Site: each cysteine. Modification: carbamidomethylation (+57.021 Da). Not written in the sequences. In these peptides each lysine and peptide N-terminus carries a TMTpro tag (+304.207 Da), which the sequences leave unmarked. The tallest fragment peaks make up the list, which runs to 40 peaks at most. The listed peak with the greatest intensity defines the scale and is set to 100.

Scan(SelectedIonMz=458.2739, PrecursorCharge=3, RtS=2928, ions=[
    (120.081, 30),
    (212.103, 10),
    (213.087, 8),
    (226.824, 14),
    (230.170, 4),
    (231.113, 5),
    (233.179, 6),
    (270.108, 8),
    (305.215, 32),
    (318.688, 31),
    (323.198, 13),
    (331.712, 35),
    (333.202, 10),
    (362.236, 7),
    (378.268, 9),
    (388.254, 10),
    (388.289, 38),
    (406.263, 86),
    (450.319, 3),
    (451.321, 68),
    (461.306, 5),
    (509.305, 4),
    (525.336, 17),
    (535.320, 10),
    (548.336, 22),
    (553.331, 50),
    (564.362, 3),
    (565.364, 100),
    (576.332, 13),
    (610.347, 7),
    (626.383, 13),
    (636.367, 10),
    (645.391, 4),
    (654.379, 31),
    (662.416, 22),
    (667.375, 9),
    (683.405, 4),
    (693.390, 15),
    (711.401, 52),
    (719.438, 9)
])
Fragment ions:
451.321  y1
565.364  y2
662.416  y3
331.712  y3^2
719.438  y4
406.263  b1
553.331  b2
654.379  b3
711.401  b4
548.336  y2-NH3
645.391  y3-NH3
323.198  y3-NH3^2
535.320  b2-H2O
636.367  b3-H2O
693.390  b4-H2O
378.268  a1
525.336  a2
626.383  a3
683.405  a4
212.103  internal-PN
120.081  immonium F
305.215  cleaved tag
Peptide call: TFTGPNK
Reliability: 99%
Modifications: only the fixed ones
Share of listed intensity explained: 77%
Species: Bdellovibrio bacteriovorus
Precursor neutral mass: 1371.800 Da
Stretches of unproven order: none

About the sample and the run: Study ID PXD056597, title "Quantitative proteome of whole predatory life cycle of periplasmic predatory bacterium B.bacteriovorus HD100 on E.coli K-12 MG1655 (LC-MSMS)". Organism of origin: Bdellovibrio bacteriovorus HD100. The sample: strain: HD100 and K-12 MG1655; material: cell pellet; genotype: wild type; medium: Ca/HEPES buffer. Cleaved with trypsin. Measured on Orbitrap Fusion Lumos.